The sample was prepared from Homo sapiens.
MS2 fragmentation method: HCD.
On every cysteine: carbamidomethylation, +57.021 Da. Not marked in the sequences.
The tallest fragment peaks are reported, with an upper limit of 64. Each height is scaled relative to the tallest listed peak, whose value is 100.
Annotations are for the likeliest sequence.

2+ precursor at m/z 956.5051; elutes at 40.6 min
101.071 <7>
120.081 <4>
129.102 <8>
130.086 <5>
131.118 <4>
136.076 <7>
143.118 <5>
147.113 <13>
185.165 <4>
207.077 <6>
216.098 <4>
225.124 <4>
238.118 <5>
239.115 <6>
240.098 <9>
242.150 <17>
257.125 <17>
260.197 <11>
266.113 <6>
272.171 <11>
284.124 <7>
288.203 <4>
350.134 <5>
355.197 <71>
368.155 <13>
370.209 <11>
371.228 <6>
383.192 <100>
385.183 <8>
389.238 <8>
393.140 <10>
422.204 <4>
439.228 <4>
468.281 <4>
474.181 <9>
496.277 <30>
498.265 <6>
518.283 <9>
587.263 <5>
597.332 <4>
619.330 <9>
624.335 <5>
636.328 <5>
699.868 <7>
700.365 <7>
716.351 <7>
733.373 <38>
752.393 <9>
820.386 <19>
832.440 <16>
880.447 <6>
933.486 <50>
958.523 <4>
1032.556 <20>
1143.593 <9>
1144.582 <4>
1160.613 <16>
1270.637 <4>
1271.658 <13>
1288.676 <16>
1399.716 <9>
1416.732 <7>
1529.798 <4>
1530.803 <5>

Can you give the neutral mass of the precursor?
Computed: 1910.996 Da. Method: (m/z − 1.00728) × 2.

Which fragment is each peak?
383.192 b4 | 355.197 a4 | 933.486 y8 | 733.373 y6 | 496.277 b5 | 1032.556 y9 | 257.125 int(QQ) | 242.150 int(LQ) | 1288.676 y11 | 1160.613 y10 | 832.440 y7 | 1271.658 y11-NH3 | 147.113 y1 | 260.197 y2 | 370.209 int(LQQ) | 619.330 y5 | 1143.593 y10-NH3 | 752.393 b7 | 518.283 y4 | 474.181 int(NTEE) | 1399.716 y12-NH3 | 389.238 y3 | 385.183 int(QQQ) | 129.102 y1-H2O | 716.351 y6-NH3 | 284.124 b3 | 700.365 y12-H2O++ M+1 | 1416.732 y12 | 101.071 imm Q | 699.868 y12-H2O++ | 266.113 b3-H2O | 498.265 int(LQQQ) | 880.447 b8 | 371.228 y3-H2O | 130.086 y1-NH3 | 624.335 b6 | 636.328 y11-NH3++ | 468.281 a5 | 216.098 int(NT)

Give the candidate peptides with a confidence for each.
#1 [Gln->pyro-Glu]-QTAVLQQQVTVNTEELK	99%